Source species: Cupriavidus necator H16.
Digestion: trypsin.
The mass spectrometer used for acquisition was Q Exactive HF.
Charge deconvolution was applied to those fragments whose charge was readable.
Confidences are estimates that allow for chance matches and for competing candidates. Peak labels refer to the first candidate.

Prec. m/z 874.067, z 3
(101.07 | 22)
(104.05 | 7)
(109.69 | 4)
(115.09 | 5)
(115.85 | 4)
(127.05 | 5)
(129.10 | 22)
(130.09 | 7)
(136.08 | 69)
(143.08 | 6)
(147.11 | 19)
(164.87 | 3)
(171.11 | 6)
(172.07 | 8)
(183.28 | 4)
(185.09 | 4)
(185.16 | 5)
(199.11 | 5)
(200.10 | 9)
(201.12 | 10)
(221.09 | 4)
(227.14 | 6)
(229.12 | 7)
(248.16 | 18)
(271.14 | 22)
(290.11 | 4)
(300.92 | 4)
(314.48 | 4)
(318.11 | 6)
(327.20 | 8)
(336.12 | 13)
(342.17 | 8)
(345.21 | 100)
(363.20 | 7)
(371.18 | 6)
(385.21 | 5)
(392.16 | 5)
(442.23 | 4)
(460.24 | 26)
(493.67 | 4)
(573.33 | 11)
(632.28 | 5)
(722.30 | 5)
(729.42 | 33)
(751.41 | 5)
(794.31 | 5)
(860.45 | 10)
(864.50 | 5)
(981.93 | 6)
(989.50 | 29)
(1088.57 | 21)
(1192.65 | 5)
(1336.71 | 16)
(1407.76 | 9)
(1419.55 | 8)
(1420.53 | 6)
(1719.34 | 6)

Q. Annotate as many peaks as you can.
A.
y1 147.11
y2 248.16
y3 345.21
y4 460.24
y5 573.33
y7 729.42
y8 860.45
y9 989.50
y10 1088.57
b2 172.07
b4 392.16
b14 1419.55
y1-H2O 129.10
y1-NH3 130.09
y3-H2O 327.20
y4-H2O 442.23
b3-NH3 318.11
b8-NH3 794.31
int(AA-CO) 115.09
int(AA) 143.08
int(PT-CO) 171.11
int(PT) 199.11
int(DL-CO) 201.12
int(YG) 221.09
int(DL) 229.12
int(YGD) 336.12
int(GDLV) 385.21
immonium M 104.05
immonium Y 136.08

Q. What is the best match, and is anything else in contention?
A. GNYGYNAASGEYGDLVEMGVLDPTK (almost certain, 99%)

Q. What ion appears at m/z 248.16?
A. That's y2 at m/z 248.16, in other words the last 2 residues (TK), charge 1+.

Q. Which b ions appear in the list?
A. b2, b4 and b14.

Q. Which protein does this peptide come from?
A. Chaperonin GroEL (groEL, Q0KDR7), residues 474 to 498.

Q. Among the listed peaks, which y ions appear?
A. y1, y2, y3, y4, y5, y7, y8, y9 and y10.